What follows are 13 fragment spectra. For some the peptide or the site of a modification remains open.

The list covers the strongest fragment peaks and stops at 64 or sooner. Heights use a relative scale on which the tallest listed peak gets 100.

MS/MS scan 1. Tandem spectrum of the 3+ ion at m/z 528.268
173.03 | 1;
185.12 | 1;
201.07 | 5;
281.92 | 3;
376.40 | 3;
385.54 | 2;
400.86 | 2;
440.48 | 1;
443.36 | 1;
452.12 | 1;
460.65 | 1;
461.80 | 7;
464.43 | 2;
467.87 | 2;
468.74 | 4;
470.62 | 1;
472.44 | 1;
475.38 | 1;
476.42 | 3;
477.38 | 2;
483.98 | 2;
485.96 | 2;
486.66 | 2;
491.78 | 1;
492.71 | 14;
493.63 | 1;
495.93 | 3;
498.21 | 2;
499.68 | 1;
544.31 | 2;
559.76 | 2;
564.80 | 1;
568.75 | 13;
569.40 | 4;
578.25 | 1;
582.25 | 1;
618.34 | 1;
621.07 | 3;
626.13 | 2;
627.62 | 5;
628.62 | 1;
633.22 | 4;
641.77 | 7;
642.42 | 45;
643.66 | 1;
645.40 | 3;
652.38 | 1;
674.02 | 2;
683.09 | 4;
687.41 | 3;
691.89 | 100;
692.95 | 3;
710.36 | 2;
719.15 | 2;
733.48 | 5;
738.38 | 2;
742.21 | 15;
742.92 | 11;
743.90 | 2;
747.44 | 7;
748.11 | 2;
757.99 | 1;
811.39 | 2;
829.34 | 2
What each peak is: 468.74 [y_8^2] | 568.75 [y_10^2 +AE] | 642.42 [y_11^2 +F] | 691.89 [y_12^2 +V] | 742.21 [y_13^2 +T] | 492.71 [b_9-H2O^2 or b_9-NH3^2]
Proposed peptide: VTVFAEGC(+57.02)HGH(+57.02)LAK
Reliability: low
Close rivals: VTVFAEGC(+57.02)H(+57.02)GHLAK [very low]

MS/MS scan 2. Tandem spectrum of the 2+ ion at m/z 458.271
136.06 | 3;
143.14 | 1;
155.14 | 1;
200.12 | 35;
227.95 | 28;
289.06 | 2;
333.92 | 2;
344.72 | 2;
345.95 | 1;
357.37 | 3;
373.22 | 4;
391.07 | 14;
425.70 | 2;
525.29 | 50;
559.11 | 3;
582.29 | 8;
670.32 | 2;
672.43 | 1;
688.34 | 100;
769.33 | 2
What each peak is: 525.29 [y_5] | 688.34 [y_6 +Y] | 227.95 [b_2 +(+57.02)-GL] | 391.07 [b_3 +Y] | 559.11 [b_5 +PA] | 769.33 [b_7 +PL] | 373.22 [b_3-H2O] | 200.12 [a_2] | 136.06 [imm. Y]
Proposed peptide: (+57.02)-GLYPAPLK
Reliability: low

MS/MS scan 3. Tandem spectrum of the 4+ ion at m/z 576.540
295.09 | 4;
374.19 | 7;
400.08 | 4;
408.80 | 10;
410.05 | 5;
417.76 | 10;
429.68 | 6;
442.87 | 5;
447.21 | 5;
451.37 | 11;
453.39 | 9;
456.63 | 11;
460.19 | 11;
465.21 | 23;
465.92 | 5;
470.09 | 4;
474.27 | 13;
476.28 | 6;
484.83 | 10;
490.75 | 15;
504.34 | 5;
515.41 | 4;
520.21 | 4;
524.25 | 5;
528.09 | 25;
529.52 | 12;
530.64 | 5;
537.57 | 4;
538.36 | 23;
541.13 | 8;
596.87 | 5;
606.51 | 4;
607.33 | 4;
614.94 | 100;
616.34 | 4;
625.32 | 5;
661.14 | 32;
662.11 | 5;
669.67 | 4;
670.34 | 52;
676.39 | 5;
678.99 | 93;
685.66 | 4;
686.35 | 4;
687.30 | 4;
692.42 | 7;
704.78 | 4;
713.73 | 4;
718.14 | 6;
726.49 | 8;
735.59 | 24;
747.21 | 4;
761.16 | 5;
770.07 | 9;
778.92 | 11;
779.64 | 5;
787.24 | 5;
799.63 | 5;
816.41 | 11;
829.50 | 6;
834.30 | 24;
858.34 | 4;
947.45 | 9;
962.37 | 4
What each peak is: 692.42 [y_5] | 829.50 [y_6 +H] | 528.09 [y_8^2 +PQ] | 614.94 [y_10^2 +SS] | 678.99 [y_11^2 +Q] | 735.59 [y_12^2 +L] | 490.75 [y_12^3] | 778.92 [y_13^2 +S] | 676.39 [b_5] | 747.21 [b_6 +A] | 834.30 [b_7 +S] | 417.76 [b_7^2] | 947.45 [b_8 +L] | 474.27 [b_8^2] | 538.36 [b_9^2 +Q] | 625.32 [b_11^2 +SS] | 770.07 [y_13-H2O^2] | 816.41 [b_7-H2O] | 529.52 [b_9-H2O^2]
Proposed peptide: IRENM(+31.99)ASLQSSPQHQELFR
Reliability: high

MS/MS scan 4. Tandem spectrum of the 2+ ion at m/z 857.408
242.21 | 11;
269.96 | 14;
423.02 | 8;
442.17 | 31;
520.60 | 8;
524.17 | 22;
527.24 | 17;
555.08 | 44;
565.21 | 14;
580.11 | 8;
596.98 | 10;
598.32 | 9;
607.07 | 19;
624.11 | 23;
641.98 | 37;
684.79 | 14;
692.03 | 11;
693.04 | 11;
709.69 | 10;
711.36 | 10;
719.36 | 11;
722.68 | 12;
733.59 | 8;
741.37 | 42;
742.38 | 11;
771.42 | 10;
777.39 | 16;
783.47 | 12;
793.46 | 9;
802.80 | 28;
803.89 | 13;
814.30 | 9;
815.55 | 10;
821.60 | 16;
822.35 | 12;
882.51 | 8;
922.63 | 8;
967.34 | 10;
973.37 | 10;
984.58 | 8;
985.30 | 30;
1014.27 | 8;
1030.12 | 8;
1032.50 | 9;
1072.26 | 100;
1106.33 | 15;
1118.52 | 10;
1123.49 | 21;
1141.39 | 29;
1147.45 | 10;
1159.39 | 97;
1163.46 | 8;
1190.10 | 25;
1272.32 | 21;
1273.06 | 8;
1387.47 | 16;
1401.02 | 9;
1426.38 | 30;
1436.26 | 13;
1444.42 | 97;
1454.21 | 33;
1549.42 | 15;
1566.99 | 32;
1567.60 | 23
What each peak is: 423.02 [y_3 +YLK] | 524.17 [y_4 +T] | 741.37 [y_6 +GC(+57.02)] | 985.30 [y_8 +ED] | 1072.26 [y_9 +S] | 1159.39 [y_10 +S] | 580.11 [y_10^2] | 1272.32 [y_11 +L] | 1387.47 [y_12 +D] | 1444.42 [y_13 +G] | 722.68 [y_13^2] | 269.96 [b_2 +(+57.02)-VL] | 442.17 [b_4 +GD] | 555.08 [b_5 +L] | 641.98 [b_6 +S] | 973.37 [b_9 +SED] | 1030.12 [b_10 +G] | 1454.21 [b_13 +C(+57.02)TY] | 1567.60 [b_14 +L] | 967.34 [y_8-H2O] | 1141.39 [y_10-H2O] | 624.11 [b_6-H2O] | 711.36 [b_7-H2O] | 1549.42 [b_14-H2O] | 527.24 [a_5] | 242.21 [a_2 or y_2-H2O] | 1426.38 [y_13-H2O or a_13] | 742.38 [y_6 isotope]
Proposed peptide: (+57.02)-VLGDLSSEDGC(+57.02)TYLK
Reliability: moderate

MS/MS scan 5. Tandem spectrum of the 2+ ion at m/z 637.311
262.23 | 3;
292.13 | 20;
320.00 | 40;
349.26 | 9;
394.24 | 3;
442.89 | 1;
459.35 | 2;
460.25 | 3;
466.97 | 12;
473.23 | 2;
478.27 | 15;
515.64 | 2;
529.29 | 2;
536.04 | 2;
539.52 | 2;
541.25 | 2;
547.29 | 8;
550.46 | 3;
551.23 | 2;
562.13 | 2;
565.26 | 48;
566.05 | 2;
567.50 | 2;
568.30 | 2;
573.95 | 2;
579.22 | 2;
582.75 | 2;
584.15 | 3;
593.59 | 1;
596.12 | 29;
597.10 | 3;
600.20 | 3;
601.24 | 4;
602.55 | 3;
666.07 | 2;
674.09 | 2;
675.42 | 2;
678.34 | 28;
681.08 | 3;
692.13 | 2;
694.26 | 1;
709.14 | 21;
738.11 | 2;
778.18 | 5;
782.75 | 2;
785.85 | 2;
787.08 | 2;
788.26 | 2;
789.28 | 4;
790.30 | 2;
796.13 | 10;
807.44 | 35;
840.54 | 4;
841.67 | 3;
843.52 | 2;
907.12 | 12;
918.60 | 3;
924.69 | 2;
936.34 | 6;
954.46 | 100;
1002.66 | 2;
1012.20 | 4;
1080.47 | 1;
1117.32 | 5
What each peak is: 262.23 [y_2 +SR] | 349.26 [y_3 +S] | 478.27 [y_4 +E] | 565.26 [y_5 +S] | 678.34 [y_6 +I] | 807.44 [y_7 +E] | 954.46 [y_8 +F] | 1117.32 [y_9 +Y] | 320.00 [b_2 +(+57.02)-VY] | 466.97 [b_3 +F] | 596.12 [b_4 +E] | 709.14 [b_5 +I] | 796.13 [b_6 +S] | 1012.20 [b_8 +ES] | 547.29 [y_5-H2O] | 789.28 [y_7-H2O] | 936.34 [y_8-H2O] | 778.18 [b_6-H2O] | 907.12 [b_7-H2O] | 292.13 [a_2] | 597.10 [b_4 isotope]
Proposed peptide: (+57.02)-VYFEISESSR
Reliability: high

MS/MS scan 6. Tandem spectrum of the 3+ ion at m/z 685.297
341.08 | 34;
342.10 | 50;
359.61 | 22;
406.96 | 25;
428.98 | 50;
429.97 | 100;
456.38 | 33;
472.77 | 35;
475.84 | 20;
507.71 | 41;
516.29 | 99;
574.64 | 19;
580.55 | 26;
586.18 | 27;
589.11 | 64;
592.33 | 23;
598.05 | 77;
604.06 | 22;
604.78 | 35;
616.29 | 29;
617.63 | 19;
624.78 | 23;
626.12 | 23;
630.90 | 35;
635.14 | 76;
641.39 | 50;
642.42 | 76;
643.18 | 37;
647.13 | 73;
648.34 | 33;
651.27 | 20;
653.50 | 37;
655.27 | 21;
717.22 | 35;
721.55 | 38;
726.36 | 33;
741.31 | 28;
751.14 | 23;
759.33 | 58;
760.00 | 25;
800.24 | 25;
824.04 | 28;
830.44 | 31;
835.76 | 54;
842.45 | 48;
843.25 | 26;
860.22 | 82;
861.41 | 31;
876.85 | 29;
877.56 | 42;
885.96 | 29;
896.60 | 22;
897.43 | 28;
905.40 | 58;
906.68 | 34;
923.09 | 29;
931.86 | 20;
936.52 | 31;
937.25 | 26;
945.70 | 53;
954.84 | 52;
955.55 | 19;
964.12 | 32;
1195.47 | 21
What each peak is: 456.38 [y_4] | 759.33 [y_6 +C(+57.02)E(+14.02)] | 860.22 [y_7 +T] | 342.10 [y_8^3 +Y] | 824.04 [y_13^2] | 905.40 [y_14^2 +Y] | 647.13 [y_15^3 +E] | 830.44 [b_6] | 472.77 [b_7^2 +N] | 516.29 [b_8^2 +S] | 598.05 [b_9^2 +Y] | 800.24 [b_12^2 +TC(+57.02)E(+14.02)] | 835.76 [b_13^2 +A] | 885.96 [b_14^2 +T] | 954.84 [b_15^2 +H] | 741.31 [y_6-H2O] | 896.60 [y_14-H2O^2] | 876.85 [b_14-H2O^2] | 604.06 [y_14^3 or y_10-H2O^2] | 861.41 [y_7 isotope]
Proposed peptide: DEYERHNSYTC(+57.02)E(+14.02)ATHK
Reliability: high

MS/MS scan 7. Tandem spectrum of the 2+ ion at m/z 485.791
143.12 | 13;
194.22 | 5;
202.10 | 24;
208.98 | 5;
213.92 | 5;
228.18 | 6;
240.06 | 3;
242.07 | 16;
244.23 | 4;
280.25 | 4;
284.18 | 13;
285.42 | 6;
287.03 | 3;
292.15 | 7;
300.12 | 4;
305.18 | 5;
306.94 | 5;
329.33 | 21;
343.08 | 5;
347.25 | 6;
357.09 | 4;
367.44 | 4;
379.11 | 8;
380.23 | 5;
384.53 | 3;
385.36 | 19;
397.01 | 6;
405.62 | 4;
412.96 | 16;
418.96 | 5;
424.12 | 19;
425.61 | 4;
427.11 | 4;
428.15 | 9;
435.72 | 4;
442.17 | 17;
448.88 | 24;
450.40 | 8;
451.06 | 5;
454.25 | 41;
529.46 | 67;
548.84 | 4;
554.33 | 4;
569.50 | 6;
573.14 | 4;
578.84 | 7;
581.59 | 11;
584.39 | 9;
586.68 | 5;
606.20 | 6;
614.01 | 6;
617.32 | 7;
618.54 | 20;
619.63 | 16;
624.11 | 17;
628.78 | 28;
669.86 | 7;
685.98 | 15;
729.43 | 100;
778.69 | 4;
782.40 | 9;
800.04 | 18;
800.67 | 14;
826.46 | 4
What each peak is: 385.36 [y_3 +PLR] | 529.46 [y_5 +GS] | 800.67 [y_8 +GTL] | 228.18 [b_2 +(+57.02)-LG] | 329.33 [b_3 +T] | 442.17 [b_4 +L] | 367.44 [y_3-H2O] | 778.69 [b_8-H2O] | 143.12 [a_1]
Proposed peptide: (+57.02)-LGTLGSPLR
Reliability: low

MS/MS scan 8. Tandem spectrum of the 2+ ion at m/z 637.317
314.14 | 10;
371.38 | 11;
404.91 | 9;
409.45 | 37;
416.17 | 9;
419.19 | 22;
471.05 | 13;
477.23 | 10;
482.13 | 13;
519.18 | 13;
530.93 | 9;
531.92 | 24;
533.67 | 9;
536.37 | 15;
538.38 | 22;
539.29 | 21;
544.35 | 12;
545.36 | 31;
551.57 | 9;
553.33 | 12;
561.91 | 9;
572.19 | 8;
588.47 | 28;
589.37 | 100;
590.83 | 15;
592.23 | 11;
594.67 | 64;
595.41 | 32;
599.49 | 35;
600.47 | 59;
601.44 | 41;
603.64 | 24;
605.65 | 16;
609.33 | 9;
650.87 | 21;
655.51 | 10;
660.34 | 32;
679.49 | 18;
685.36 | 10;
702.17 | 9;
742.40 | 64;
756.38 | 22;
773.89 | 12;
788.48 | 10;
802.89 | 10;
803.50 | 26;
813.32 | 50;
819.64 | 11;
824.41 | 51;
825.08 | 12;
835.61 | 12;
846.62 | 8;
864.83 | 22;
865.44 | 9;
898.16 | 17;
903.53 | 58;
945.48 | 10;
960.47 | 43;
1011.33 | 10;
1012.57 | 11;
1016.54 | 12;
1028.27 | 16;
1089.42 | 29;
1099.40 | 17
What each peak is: 409.45 [y_3 +YAR] | 595.41 [y_4 +E(+57.02)] | 742.40 [y_5 +F] | 813.32 [y_6 +A] | 960.47 [y_7 +F] | 1089.42 [y_8 +E] | 545.36 [y_8^2] | 314.14 [b_3 +IAE] | 679.49 [b_6 +FAF] | 865.44 [b_7 +E(+57.02)] | 1099.40 [b_9 +YA]
Proposed peptide: IAEFAFE(+57.02)YAR
Reliability: moderate

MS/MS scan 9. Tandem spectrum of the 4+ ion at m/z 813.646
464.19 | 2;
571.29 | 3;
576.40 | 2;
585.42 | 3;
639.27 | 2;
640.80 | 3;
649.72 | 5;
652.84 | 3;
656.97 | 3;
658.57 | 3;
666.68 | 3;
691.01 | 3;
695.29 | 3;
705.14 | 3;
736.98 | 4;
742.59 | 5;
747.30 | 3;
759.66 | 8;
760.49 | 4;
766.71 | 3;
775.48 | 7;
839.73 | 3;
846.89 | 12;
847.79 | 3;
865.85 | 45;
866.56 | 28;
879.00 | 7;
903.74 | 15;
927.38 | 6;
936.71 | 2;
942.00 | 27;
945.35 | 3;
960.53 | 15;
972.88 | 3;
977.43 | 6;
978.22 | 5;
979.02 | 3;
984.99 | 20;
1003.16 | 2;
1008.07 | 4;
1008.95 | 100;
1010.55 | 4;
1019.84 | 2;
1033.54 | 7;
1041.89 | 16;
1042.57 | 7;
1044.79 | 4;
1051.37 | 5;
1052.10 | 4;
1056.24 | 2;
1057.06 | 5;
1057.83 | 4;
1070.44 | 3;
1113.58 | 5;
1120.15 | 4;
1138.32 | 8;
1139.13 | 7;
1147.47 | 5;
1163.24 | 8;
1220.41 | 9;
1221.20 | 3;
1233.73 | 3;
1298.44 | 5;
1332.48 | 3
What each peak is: 927.38 [y_9] | 879.00 [y_16^2] | 960.53 [y_17^2 +Y] | 1041.89 [y_18^2 +Y] | 1120.15 [y_20^2 +GV] | 866.56 [y_23^3 +EDL] | 1070.44 [b_10] | 1163.24 [b_20^2]
Proposed peptide: ISRVEAEDLGVYYC(+57.02)FQGSHIPYTFGGGTK
Reliability: low
Close rivals: ISRVEAEDLGVYYC(+71.04)FQGSHVPYTFGGGTK [low]

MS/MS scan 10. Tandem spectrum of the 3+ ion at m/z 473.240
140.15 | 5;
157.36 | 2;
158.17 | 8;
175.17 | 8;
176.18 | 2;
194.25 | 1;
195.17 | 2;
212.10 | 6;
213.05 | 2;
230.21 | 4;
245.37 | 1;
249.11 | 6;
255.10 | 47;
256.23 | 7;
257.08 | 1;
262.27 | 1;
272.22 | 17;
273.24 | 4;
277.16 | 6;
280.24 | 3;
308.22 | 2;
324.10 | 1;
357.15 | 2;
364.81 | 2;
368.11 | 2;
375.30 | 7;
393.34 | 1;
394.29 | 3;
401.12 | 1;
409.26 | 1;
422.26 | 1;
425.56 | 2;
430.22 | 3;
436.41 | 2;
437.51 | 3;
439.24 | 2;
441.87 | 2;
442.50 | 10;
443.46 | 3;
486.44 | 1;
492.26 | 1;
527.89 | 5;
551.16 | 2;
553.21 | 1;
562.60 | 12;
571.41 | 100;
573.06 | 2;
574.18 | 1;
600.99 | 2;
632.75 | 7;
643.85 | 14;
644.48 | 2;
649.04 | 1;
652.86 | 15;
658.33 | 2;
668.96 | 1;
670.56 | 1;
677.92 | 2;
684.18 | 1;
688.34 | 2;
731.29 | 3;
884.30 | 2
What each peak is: 175.17 [y_1 +R] | 442.50 [y_7^2] | 527.89 [y_9^2 +AV] | 571.41 [y_10^2 +S] | 652.86 [y_11^2 +Y] | 277.16 [b_2 +LY] | 158.17 [y_1-NH3] | 643.85 [y_11-H2O^2] | 249.11 [a_2] | 562.60 [y_10-H2O^2 or y_10-NH3^2]
Proposed peptide: LYSAVC(+57.02)ALGNH(+57.02)R
Reliability: very low

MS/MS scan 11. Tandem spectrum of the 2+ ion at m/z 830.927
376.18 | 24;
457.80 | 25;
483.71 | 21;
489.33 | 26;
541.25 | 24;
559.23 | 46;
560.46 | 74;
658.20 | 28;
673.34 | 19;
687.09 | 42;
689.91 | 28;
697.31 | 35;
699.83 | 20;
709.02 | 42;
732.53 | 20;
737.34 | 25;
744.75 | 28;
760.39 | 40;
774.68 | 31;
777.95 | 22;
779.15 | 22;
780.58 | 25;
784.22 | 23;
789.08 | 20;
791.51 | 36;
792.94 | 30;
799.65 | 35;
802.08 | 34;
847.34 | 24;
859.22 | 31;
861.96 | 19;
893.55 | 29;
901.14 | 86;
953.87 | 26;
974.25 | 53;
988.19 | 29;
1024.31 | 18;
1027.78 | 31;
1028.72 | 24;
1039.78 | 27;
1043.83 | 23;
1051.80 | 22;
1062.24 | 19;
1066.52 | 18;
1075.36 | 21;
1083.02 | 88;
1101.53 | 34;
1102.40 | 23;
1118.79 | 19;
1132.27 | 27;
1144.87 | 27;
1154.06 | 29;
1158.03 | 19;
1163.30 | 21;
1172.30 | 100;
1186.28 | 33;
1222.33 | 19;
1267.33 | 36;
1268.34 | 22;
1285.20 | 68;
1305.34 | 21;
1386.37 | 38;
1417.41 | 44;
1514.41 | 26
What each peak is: 376.18 [y_3 +TQK] | 673.34 [y_6 +LAL] | 760.39 [y_7 +S] | 859.22 [y_8 +V] | 974.25 [y_9 +D] | 1417.41 [y_13] | 709.02 [y_13^2] | 559.23 [b_5] | 687.09 [b_6 +Q] | 802.08 [b_7 +D] | 901.14 [b_8 +V] | 988.19 [b_9 +S] | 1101.53 [b_10 +L] | 1172.30 [b_11 +A] | 1285.20 [b_12 +L] | 1386.37 [b_13 +T] | 1514.41 [b_14 +Q] | 784.22 [b_7-H2O] | 1267.33 [b_12-H2O]
Proposed peptide: (+57.02)-SVEDAQDVSLALTQK
Reliability: moderate

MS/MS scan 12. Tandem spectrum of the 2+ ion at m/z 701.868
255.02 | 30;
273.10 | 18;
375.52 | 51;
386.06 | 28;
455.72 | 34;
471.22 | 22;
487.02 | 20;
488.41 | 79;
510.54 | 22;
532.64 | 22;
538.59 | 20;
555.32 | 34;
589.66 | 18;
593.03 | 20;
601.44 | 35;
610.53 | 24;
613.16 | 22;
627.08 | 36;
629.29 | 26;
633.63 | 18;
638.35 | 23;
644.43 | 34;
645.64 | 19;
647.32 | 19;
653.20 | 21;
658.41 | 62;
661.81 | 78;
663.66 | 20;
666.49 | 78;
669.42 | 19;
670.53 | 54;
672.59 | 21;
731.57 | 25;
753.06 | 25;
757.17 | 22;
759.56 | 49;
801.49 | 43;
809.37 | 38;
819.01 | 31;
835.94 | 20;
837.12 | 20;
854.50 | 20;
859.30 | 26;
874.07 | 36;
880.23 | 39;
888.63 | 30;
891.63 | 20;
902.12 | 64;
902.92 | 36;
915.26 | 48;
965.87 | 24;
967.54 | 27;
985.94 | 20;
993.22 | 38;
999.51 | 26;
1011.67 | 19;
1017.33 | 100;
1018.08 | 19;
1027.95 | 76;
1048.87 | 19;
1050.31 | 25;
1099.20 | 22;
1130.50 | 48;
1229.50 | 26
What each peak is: 375.52 [y_3 +AER] | 488.41 [y_4 +L] | 601.44 [y_5 +I] | 658.41 [y_6 +G] | 759.56 [y_7 +T] | 888.63 [y_8 +E] | 1017.33 [y_9 +E] | 1130.50 [y_10 +I] | 273.10 [b_2 +(+57.02)-NT] | 386.06 [b_3 +I] | 644.43 [b_5 +EE] | 999.51 [y_9-H2O] | 255.02 [b_2-H2O] | 1011.67 [b_9-NH3]
Proposed peptide: (+57.02)-NTIEETGILAER
Reliability: moderate

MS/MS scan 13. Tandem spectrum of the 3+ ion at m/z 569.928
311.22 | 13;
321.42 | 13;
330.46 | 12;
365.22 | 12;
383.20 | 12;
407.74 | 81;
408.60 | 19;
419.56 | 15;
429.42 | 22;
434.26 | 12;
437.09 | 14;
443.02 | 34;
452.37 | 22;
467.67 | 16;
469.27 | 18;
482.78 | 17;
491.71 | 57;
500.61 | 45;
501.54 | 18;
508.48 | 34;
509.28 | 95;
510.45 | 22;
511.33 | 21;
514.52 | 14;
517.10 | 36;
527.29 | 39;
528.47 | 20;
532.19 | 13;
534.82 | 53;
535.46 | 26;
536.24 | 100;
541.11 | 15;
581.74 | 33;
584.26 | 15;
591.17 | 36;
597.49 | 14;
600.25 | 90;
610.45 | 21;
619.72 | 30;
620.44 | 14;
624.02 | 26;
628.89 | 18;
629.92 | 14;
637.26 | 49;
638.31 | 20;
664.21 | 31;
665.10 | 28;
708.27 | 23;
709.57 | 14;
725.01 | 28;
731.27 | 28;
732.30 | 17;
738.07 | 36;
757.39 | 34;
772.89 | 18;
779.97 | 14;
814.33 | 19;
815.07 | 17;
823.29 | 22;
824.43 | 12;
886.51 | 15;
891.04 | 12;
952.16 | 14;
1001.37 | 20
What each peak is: 509.28 [y_5] | 637.26 [y_6 +Q] | 708.27 [y_7 +A] | 823.29 [y_8 +D] | 757.39 [b_6] | 814.33 [b_7 +G] | 407.74 [b_7^2] | 443.02 [b_8^2 +A] | 500.61 [b_9^2 +D] | 536.24 [b_10^2 +A] | 600.25 [b_11^2 +Q] | 628.89 [b_12^2 +G] | 664.21 [b_13^2 +A] | 738.07 [b_14^2 +M(+15.99)] | 491.71 [b_9-H2O^2] | 527.29 [b_10-H2O^2] | 434.26 [b_8-H2O^2 or y_4-H2O] | 510.45 [y_5 isotope] | 638.31 [y_6 isotope] | 824.43 [y_8 isotope]
Proposed peptide: (+57.02)-RHSGDFGADAQGAM(+15.99)SK
Reliability: low
Close rivals: RH(+57.02)SGDFGADAQGAM(+15.99)SK [very low]

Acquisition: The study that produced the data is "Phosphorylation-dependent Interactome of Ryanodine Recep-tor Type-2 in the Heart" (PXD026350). Species sampled: Mus musculus. The study maps proteins that bind the cardiac ryanodine receptor RyR2 in mouse ventricles and asks how phosphorylation at serine 2814 changes these interactions. Wild-type ventricular lysates were pulled down with anti-RyR2 antibody, IgG isotype control or beads only. Parallel anti-RyR2 pull-downs were done from wild-type, S2814A (non-phosphorylatable) and S2814D (phosphomimetic) knock-in mice. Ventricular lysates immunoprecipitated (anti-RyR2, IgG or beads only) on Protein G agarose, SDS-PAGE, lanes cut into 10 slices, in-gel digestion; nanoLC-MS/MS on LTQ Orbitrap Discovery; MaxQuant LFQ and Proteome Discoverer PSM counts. Digested with trypsin. The measurements used LTQ Orbitrap Discovery as the mass spectrometer and CID for fragmentation. Fragment m/z values are accurate only to about 0.5.